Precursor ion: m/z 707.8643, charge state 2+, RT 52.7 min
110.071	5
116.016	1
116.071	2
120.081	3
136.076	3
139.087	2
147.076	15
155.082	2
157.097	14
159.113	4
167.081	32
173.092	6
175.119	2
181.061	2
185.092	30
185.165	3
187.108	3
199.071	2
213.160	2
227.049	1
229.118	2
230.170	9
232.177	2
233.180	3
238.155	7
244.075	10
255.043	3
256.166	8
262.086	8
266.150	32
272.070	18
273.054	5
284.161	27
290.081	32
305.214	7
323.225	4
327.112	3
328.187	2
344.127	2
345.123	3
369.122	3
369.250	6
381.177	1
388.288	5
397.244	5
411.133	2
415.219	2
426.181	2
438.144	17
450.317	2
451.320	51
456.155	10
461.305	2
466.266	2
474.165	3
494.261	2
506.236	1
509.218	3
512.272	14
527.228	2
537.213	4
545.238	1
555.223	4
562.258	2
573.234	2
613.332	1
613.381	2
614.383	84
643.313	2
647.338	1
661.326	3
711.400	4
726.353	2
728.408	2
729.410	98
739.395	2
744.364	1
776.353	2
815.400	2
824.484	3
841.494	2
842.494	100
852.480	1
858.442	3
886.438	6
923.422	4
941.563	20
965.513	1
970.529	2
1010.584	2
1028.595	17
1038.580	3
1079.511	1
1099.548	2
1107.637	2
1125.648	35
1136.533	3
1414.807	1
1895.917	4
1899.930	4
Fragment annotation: y1 (451.320); y2 (614.383); y3 (729.410); y4 (842.494); y5 (941.563); y6 (1028.595); y7 (1125.648); b2 (290.081); b4 (474.165); b5 (573.234); y3-H2O (711.400); y4-H2O (824.484); y6-H2O (1010.584); y7-H2O (1107.637); b2-H2O (272.070); b3-H2O (369.122); b4-H2O (456.155); b5-H2O (555.223); a2 (262.086); a5 (545.238); PS-CO internal (157.097); SV-CO internal (159.113); PS-H2O internal (167.081); PS internal (185.092); VL-CO internal (185.165); SV internal (187.108); VL internal (213.160); LD internal (229.118); PSV-H2O internal (266.150); PSV internal (284.161); C[Carbamidomethyl]PS-H2O internal (327.112); VLD internal (328.187); C[Carbamidomethyl]PS internal (345.123); PSVL internal (397.244); SVLD internal (415.219); PSVLD internal (512.272); Imm-Y (136.076); whole tag (305.214)
Match: EC[Carbamidomethyl]PSVLDYK[TMTpro], very high
PTMs: carbamidomethylation on C2 and a TMTpro tag on K9; Calculated monoisotopic mass: 1413.7135 Da; Backbone bonds with an ion: 7 of 8; Order taken from the database: E1-C2

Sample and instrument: Species of origin: Rattus norvegicus. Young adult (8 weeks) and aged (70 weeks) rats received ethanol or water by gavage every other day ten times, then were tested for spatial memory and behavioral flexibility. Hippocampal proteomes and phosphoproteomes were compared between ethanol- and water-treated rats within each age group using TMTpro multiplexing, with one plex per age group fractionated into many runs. Digestion of the proteins employed trypsin. Instrument: Q Exactive HF.